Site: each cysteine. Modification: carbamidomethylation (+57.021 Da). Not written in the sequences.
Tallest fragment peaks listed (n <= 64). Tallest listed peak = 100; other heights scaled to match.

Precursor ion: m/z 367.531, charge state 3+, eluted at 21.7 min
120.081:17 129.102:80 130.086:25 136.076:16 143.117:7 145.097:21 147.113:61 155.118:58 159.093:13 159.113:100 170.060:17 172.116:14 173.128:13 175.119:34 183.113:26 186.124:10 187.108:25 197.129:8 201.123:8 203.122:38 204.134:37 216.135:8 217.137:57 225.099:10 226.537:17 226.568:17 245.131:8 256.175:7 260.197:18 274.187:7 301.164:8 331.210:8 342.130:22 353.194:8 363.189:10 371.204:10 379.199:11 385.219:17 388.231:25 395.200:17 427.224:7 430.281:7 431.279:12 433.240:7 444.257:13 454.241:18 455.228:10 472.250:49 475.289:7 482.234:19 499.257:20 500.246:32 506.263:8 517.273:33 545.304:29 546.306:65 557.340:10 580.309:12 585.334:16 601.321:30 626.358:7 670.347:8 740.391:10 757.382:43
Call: VMISAVHSKE
Match confidence: 55%
Measured neutral mass: 1099.571 Da
Peaks accounted for: a2 (203.122); y3 (363.189); y7^2+ (379.199); y8-NH3^2+ (427.224); y4-H2O (482.234); y4 (500.246); y6 (670.347); y7 (757.382)

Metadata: The origin of the sample is Fervidobacterium pennivorans DSM 9078. Experimental condition: strain: DSM 9078; genome: CP003260. Digested with trypsin. Run on Orbitrap Exploris 480.